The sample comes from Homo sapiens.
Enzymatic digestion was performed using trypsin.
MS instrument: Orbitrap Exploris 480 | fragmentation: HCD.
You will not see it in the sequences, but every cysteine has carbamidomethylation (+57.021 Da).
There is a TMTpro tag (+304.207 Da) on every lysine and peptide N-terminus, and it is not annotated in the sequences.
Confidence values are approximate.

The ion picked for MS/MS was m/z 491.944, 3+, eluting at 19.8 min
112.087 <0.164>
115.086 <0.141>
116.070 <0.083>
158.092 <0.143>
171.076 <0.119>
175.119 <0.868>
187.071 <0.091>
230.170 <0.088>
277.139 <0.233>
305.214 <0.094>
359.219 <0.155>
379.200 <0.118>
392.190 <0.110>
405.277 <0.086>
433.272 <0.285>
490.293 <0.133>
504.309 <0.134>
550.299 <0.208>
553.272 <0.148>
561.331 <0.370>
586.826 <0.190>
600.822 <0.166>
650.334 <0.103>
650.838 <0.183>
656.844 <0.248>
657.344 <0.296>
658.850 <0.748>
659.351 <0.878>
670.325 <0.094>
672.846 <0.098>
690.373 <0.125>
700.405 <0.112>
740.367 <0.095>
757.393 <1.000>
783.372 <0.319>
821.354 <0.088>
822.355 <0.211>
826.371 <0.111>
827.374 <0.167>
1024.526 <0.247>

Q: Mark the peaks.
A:
y1 +R 175.119
y8 757.393
y8++ 379.200
b1 +Q 433.272
b2 +G 490.293
b3 +A 561.331
b4++ +R 359.219
b9++ 550.299
b10++ +T 600.822
y1-NH3 158.092
y8-NH3 740.367
y11-NH3 1024.526
b4-NH3 700.405
a1 405.277
imm. R-NH3 112.087
cleaved tag 305.214

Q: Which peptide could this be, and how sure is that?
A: QGARPGGGNTVR
Match confidence: confident